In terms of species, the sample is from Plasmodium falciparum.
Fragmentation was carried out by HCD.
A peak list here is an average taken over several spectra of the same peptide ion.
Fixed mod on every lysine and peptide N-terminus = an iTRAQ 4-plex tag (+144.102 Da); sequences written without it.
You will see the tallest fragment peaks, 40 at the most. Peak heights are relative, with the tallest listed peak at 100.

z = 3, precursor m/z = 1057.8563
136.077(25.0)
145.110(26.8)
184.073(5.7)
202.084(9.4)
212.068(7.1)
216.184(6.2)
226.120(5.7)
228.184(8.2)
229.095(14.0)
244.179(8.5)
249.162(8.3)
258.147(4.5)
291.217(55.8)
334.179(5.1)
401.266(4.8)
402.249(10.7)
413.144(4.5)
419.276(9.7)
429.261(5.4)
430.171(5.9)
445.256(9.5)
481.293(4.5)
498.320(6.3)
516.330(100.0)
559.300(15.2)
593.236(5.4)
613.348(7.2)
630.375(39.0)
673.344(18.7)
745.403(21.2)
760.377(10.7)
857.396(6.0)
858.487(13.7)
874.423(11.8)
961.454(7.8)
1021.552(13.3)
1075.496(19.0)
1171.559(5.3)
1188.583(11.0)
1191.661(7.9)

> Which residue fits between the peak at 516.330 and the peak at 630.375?
Observed difference: 114.045. Matching residue: asparagine (N). Residue mass: 114.043.

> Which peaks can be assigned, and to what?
{"291.217": "y1", "419.276": "y2", "516.330": "y3", "630.375": "y4", "745.403": "y5", "858.487": "y6", "1021.552": "y7", "1191.661": "y9", "244.179": "b1", "445.256": "b3", "559.300": "b4", "673.344": "b5", "760.377": "b6", "874.423": "b7", "961.454": "b8", "1075.496": "b9", "1188.583": "b10", "401.266": "y2-H2O", "402.249": "y2-NH3", "498.320": "y3-H2O", "613.348": "y4-NH3", "857.396": "b7-NH3", "1171.559": "b10-NH3", "216.184": "a1", "184.073": "SN-H2O internal", "202.084": "SN internal", "226.120": "PQ internal", "229.095": "NN internal", "258.147": "SLG internal", "334.179": "GLY internal", "430.171": "SNNN internal", "136.077": "immonium Y", "145.110": "cleaved tag"}

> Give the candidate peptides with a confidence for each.
VSNNNSNSNISNNNYSLGLYIDNPQK
Conf.: 0.99
Competing matches: none

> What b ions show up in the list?
b1, b3, b4, b5, b6, b7, b8, b9 and b10.

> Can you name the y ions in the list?
y1, y2, y3, y4, y5, y6, y7 and y9.